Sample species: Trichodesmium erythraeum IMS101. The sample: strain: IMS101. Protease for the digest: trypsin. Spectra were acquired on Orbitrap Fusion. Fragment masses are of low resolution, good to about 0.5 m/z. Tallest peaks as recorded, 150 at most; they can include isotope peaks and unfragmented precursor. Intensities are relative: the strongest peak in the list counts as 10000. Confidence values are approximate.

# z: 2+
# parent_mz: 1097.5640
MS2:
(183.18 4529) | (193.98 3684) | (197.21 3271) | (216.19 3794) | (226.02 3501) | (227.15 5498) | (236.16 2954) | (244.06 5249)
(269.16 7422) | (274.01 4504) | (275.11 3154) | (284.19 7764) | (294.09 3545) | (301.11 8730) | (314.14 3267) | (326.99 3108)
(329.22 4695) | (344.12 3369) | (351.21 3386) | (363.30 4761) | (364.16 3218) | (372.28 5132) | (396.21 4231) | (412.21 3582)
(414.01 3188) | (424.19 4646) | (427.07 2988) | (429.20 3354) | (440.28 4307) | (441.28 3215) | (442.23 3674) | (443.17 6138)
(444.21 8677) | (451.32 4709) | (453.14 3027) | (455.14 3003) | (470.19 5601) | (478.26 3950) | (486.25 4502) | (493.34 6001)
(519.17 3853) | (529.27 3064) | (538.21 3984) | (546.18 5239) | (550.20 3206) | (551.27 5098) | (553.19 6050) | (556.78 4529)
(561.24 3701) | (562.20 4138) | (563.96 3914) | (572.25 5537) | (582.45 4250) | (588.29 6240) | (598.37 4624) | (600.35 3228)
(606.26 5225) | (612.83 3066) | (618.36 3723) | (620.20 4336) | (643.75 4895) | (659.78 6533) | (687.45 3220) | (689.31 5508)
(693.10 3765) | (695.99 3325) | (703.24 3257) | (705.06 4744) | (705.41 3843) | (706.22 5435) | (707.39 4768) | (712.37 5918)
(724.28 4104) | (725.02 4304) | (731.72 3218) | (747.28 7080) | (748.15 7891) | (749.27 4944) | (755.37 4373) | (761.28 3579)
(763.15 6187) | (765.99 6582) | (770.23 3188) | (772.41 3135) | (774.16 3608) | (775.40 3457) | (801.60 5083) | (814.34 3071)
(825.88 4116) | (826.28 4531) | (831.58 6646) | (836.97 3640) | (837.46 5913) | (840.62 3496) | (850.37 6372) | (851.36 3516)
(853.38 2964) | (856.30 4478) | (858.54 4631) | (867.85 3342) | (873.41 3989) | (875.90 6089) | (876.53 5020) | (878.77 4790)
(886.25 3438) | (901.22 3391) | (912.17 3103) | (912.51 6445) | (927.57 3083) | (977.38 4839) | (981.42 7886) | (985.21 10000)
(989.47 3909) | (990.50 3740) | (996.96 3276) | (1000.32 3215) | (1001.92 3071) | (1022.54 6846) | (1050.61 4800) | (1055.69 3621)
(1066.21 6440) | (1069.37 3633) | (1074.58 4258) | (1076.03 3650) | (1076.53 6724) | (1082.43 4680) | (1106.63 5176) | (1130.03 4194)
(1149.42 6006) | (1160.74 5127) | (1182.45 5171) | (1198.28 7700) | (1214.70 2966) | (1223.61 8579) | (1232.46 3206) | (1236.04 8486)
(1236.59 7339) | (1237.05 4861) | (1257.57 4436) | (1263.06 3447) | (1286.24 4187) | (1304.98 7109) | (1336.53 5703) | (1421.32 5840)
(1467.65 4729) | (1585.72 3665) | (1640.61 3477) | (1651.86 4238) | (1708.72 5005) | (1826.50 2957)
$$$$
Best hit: LSAGLTGEEIFSGQVSSSSLPK
Est. probability: 0.99
PTMs: none | Monoisotopic mass: 2193.1165 Da | Precursor mass error: -1.4 ppm | Intensity explained: 10% | Protein: Beta-ketoacyl synthase (Tery_3822, Q10Y08) | Precursor neutral mass: 2193.113 Da
Explained peaks:
y2 or a3: 244.06
b4: 329.22
y4-NH3: 427.07
b5: 442.23
y4: 444.21
b7: 600.35
y6: 618.36
y7: 705.41
b9: 858.54
y10: 989.47
y11: 1076.53
y12: 1223.61
y13: 1336.53
y16: 1651.86